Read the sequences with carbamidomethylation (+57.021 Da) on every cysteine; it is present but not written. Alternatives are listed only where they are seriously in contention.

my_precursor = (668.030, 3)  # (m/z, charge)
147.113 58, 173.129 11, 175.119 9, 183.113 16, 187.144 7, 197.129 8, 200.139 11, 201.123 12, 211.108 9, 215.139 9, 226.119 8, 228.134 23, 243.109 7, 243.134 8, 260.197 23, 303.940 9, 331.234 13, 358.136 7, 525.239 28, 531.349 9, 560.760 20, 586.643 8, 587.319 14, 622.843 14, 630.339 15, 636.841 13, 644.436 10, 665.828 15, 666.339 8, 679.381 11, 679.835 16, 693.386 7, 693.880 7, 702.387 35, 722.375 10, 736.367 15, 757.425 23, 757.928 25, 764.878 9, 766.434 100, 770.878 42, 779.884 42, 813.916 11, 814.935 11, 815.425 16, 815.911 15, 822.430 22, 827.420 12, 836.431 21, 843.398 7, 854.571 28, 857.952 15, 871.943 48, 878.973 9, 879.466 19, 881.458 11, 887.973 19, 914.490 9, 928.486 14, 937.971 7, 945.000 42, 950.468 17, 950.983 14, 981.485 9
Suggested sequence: INQDPQVMLAPLISIALK with a potassium ion in place of a proton (+37.956 Da) (unlocalised)
Reliability: 0.40
Precursor neutral mass: 2001.068 Da
Annotated peaks: 147.113 y(1), 200.139 a(2), 211.108 b(2)-NH3, 228.134 b(2), 260.197 y(2), 331.234 y(3), 531.349 y(5), 630.339 y(17)+++, 644.436 y(6), 854.571 y(8), 878.973 y(16)-H2O++, 879.466 y(16)-NH3++, 887.973 y(16)++, 945.000 y(17)++

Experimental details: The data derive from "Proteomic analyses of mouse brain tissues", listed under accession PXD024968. Species: Mus musculus. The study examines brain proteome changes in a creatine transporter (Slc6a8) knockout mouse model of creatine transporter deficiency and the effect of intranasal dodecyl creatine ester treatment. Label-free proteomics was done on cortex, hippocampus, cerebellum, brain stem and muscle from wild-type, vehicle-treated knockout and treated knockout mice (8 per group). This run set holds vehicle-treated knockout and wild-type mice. The proteins had been digested by trypsin. Precursors were fragmented using HCD; instrument: Q Exactive HF.